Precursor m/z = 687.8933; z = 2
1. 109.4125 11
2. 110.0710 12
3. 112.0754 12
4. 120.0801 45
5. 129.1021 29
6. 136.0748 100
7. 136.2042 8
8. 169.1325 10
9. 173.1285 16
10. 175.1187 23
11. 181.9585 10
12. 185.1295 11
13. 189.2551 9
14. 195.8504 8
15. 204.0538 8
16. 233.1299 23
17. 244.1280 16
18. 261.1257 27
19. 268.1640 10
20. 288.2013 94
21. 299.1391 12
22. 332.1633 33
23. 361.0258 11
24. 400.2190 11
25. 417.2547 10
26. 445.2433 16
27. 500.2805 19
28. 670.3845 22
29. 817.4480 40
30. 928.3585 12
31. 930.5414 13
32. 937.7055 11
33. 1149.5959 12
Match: no peptide assigned
Precursor neutral mass: 1373.772 Da

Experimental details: Biological source: Saccharomycopsis capsularis. The study tests whether the conserved tRNA-Leu(CAG) gene in Saccharomycopsis yeasts leads to leucine translation of CUG codons, which are normally read as serine. This dataset holds proteomics of wild-type S. capsularis grown vegetatively on YPD agar, measured as whole cell lysates or pseudo-fractions. Sample conditions: strain: NRRL Y-17639; genotype: wild type; material: cells; medium: YPD agar; time: vegetative growth, 3 days. Proteins were digested with trypsin. Acquired on Q Exactive with HCD.